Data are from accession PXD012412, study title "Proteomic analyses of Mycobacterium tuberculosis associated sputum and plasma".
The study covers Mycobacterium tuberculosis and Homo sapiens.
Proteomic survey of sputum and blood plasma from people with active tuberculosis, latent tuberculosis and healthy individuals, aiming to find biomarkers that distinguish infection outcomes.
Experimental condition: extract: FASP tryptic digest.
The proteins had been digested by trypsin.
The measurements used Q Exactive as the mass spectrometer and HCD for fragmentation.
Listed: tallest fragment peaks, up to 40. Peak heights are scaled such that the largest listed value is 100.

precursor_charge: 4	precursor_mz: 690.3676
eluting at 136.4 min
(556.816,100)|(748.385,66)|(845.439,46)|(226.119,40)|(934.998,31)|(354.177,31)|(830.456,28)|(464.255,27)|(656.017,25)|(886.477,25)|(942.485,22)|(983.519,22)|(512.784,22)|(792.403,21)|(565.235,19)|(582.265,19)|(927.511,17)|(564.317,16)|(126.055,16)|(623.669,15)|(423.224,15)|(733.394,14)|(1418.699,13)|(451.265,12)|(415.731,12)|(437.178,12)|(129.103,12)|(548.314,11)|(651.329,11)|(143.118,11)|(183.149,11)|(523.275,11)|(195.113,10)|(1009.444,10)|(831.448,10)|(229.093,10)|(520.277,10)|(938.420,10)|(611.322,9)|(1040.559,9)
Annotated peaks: no assignments
Potential peptides: no peptide assigned
Observed mass: 2757.441 Da